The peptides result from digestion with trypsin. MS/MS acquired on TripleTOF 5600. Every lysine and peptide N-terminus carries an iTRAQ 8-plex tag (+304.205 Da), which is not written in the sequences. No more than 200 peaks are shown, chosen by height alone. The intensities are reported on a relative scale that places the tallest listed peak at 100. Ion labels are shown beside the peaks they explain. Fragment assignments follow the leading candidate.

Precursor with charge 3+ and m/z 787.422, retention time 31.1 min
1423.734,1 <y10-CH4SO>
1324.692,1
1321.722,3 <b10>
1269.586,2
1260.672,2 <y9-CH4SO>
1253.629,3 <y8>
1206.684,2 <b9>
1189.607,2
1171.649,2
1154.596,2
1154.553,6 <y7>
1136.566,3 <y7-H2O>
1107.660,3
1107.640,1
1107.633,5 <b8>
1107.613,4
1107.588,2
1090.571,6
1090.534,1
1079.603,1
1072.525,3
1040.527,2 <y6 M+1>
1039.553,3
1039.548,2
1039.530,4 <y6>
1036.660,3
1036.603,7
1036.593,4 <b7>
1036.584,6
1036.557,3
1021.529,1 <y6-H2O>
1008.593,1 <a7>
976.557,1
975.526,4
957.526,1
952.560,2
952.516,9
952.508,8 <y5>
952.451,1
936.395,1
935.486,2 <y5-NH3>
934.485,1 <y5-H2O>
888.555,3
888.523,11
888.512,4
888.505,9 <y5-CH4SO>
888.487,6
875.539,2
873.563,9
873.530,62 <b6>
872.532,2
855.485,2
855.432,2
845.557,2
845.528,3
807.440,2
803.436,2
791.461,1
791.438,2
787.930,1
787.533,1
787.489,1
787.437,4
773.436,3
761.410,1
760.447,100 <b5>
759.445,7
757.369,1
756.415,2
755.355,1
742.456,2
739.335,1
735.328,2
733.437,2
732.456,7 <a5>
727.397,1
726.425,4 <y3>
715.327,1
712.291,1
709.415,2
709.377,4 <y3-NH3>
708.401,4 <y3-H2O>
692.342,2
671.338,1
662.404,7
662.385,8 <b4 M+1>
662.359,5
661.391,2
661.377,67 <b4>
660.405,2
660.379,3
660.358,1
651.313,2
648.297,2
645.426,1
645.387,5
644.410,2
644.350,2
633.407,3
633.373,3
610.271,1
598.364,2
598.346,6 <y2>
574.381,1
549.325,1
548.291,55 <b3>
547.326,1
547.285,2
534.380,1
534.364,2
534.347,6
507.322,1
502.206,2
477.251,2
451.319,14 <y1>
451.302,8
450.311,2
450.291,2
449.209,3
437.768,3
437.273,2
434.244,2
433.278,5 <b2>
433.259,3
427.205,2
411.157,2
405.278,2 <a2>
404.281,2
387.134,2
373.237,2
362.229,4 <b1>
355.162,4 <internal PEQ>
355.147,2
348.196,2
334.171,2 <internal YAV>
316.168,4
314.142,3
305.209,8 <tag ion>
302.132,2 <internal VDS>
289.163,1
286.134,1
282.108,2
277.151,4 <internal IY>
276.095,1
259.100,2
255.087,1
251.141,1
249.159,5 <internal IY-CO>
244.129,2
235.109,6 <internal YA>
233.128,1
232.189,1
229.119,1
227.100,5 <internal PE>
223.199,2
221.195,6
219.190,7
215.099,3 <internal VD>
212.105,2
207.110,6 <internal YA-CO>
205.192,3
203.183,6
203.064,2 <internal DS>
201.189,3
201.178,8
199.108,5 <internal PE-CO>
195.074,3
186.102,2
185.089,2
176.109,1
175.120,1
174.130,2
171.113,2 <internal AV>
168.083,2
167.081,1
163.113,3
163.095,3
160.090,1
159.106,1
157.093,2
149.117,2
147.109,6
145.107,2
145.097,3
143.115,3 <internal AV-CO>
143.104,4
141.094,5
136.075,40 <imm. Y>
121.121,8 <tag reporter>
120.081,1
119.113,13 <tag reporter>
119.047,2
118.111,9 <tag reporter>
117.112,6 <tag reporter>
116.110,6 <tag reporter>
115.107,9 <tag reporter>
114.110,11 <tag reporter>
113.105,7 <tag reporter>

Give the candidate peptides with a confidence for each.
GADLVIYAVDSPEQM(+15.99)K
Estimated probability: 99%
Could also be: none found

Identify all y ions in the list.
y1, y2, y3, y5, y6, y7 and y8.

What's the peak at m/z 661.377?
m/z 661.377 is labelled b4, which refers to the first 4 residues (GADL), charge 1+.